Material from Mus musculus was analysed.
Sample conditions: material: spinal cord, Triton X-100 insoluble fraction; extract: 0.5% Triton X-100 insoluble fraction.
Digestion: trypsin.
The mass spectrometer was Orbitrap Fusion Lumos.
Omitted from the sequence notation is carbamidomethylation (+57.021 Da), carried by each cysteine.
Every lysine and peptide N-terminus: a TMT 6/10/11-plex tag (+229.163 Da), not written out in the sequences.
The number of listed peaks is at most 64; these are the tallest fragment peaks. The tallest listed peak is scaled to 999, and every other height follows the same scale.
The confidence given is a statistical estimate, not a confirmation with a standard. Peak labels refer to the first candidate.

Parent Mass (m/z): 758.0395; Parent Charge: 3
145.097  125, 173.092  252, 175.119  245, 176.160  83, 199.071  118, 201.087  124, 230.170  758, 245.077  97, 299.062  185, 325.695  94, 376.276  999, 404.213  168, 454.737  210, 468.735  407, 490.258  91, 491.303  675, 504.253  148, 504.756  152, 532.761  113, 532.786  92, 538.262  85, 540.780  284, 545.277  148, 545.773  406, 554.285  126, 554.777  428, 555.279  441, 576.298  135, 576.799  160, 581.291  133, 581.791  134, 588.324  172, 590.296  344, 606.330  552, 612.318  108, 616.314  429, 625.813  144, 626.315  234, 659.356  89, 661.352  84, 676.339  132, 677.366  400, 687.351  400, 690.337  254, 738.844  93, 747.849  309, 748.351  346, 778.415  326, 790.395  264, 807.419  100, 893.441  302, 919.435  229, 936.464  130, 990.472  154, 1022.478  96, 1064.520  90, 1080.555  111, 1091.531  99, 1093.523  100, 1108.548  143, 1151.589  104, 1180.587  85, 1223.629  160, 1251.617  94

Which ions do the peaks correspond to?
int(AT-CO)	145.097
int(AT)	173.092
int(EA)	201.087
whole tag	230.170
int(ED)	245.077
y1	376.276
b4++	404.213
b5++	468.735
y2	491.303
b6++	504.253
b6++ M+1	504.756
y8-H2O++	538.262
b7-H2O++	545.773
b7++	554.777
b7++ M+1	555.279
b8-H2O++	581.291
b8-H2O++ M+1	581.791
y3-H2O	588.324
b8++	590.296
y3	606.330
b9++	625.813
y4-H2O	659.356
b3-NH3	661.352
y4	677.366
b10++	690.337
b11-H2O++	738.844
b11++	747.849
b11++ M+1	748.351
y5	778.415
b4-NH3	790.395
b4	807.419
y6	893.441
b5-NH3	919.435
b5	936.464
b6-NH3	990.472
y7	1022.478
a7	1080.555
b7-NH3	1091.531
y8	1093.523
b7	1108.548

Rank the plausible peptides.
YREEEATAAEDTADDK, firm

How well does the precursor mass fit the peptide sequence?
Calc. m/z 758.0376, error +2.6 ppm.